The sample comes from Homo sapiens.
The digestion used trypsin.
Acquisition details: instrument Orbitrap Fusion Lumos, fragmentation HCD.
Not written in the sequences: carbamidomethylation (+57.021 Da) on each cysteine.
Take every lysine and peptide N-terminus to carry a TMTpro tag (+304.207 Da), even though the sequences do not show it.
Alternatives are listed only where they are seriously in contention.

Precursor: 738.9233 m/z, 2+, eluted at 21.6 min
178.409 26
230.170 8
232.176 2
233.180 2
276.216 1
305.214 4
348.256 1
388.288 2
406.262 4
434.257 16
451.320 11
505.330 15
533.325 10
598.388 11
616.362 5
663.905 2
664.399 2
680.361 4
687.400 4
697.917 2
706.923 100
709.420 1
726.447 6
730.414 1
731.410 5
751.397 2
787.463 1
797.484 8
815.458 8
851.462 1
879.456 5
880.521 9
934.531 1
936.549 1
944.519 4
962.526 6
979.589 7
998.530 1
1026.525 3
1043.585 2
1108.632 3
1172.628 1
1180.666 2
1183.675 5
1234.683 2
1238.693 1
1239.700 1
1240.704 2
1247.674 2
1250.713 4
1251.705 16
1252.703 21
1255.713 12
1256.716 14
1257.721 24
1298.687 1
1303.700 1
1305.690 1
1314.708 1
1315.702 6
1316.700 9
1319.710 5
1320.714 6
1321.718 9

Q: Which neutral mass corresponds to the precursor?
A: The m/z less the proton mass (1.00728), all multiplied by 2, is 1475.832 Da.

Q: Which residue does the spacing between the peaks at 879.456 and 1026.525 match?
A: The match is phenylalanine (F): gap 147.069, residue mass 147.068.

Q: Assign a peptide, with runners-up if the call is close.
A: EVM(ox)AQFK - very strong

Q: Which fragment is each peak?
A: 305.21 cleaved tag, 406.26 a1, 434.26 b1, 451.32 y1, 505.33 a2, 533.33 b2, 598.39 y2, 616.36 b3-CH4SO, 680.36 b3, 687.40 b4-CH4SO, 706.92 precursor-CH4SO^2+, 709.42 y3-NH3, 726.45 y3, 730.41 precursor-NH3^2+, 751.40 b4, 797.48 y4, 815.46 b5-CH4SO, 851.46 a5, 879.46 b5, 880.52 y5-CH4SO, 944.52 y5, 962.53 b6-CH4SO, 979.59 y6-CH4SO, 998.53 a6, 1026.53 b6, 1043.59 y6